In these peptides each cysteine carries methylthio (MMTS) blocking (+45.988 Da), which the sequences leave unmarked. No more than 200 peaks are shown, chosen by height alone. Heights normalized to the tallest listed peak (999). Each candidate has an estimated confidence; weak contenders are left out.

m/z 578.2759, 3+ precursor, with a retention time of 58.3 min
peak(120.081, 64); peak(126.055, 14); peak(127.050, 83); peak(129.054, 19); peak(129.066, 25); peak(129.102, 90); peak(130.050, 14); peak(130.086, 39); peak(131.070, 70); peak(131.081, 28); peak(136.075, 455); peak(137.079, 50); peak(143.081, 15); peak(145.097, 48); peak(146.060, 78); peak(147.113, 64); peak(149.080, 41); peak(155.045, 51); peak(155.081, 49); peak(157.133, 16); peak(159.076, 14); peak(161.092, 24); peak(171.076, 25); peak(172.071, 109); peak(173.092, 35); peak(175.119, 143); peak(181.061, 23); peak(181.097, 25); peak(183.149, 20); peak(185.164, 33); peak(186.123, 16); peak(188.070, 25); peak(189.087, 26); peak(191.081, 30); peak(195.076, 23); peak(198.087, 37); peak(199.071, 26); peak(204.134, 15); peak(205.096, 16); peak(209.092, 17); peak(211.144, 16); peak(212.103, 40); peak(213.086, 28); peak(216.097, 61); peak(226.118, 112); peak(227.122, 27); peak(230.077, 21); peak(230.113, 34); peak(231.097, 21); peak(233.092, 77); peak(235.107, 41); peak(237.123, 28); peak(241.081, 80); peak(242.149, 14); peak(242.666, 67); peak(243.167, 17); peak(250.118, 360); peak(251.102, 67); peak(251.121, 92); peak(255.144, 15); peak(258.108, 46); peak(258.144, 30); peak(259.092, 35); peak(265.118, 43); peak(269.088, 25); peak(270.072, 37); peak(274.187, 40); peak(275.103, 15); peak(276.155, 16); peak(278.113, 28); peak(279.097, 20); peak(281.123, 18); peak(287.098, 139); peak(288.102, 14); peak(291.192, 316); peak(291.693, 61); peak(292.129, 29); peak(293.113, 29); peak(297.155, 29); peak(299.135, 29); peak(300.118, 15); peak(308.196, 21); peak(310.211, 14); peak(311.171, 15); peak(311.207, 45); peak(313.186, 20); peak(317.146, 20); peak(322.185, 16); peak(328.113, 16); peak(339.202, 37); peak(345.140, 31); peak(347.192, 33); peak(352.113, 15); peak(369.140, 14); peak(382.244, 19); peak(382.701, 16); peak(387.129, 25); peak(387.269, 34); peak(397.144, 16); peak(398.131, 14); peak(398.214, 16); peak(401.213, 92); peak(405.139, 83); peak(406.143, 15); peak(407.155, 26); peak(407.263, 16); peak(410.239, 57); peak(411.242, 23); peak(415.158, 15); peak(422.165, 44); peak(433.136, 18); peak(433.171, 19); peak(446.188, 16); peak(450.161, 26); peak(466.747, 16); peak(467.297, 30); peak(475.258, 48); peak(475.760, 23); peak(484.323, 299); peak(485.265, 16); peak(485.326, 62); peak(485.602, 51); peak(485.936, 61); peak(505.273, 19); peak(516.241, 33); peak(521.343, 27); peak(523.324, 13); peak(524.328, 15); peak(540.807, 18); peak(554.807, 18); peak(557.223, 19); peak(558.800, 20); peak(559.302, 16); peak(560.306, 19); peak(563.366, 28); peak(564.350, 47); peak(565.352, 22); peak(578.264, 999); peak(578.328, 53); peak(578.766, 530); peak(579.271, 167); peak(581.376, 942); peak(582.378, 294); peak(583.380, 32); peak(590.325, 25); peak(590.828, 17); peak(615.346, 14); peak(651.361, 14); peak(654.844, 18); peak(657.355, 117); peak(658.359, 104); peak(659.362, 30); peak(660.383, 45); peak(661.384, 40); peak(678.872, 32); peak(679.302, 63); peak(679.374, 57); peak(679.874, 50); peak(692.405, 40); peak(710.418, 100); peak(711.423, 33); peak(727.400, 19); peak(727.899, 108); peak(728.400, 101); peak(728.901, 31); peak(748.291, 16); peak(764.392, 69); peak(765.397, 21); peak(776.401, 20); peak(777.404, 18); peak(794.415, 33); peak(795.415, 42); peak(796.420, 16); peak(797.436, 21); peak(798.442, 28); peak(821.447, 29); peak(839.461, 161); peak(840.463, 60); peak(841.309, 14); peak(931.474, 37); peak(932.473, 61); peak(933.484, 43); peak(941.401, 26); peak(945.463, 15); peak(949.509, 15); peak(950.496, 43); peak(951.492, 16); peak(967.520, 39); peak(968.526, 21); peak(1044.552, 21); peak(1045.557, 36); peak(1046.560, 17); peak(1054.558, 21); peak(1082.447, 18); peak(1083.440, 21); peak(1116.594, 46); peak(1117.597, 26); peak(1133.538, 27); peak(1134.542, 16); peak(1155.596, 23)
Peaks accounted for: 581.38 is y5, 136.08 is imm Y, 291.19 is y5²⁺, 484.32 is y4, 582.38 is y5+i, 839.46 is y7, 175.12 is y1, 287.10 is b3, 172.07 is b2, 710.42 is y6, 241.08 is int EE-H2O, 242.67 is y4²⁺, 251.10 is int DY-CO, 485.33 is y4+i, 291.69 is y5²⁺+i, 216.10 is int SQ, 840.46 is y7+i, 155.05 is b2-NH3, 137.08 is imm Y+i, 475.26 is y8-H2O²⁺, 564.35 is y5-NH3, 258.11 is int QE, 422.17 is a4, 950.50 is y8-NH3, 212.10 is int QT-H2O, 274.19 is y2, 692.41 is y6-H2O, 967.52 is y8, 198.09 is int SQ-H2O, 270.07 is b3-NH3, 259.09 is int EE, 230.11 is int QT, 387.27 is y3, 711.42 is y6+i, 583.38 is y5+2i, 345.14 is int SQE, 467.30 is y4-NH3, 299.14 is int QTS-H2O, 821.45 is y7-H2O, 292.13 is int YQ, 450.16 is b4, 189.09 is int TS, 407.16 is int DYQ, 171.08 is int TS-H2O, 269.09 is b3-H2O, 161.09 is int TS-CO, 475.76 is y8-H2O²⁺+i, 1155.60 is y10, 565.35 is y5-NH3+i, 308.20 is int PPL, 231.10 is int EE-CO, 1054.56 is y9, 968.53 is y8+i, 230.08 is int ND, 183.15 is int PL-CO, 317.15 is int QTS, 279.10 is int DY, 433.14 is b4-NH3, 243.17 is y4²⁺+i, 446.19 is int TSQE, 748.29 is b7-H2O, 951.49 is y8-NH3+i, 407.26 is int PPLV, 211.14 is int PL, 949.51 is y8-H2O, 310.21 is int PLV, 288.10 is b3+i
Best candidate: GNDYQTSQEEPPLVR
Est. probability: 99%
Modified residues: none; Precursor mass error: -0.3 ppm; Matched intensity: 43%; Backbone bonds with an ion: 13 of 14; Precursor neutral mass: 1731.806 Da

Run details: The sample is from Marchantia polymorpha. Digested with trypsin. How were the spectra acquired? On Orbitrap Exploris 480, using HCD.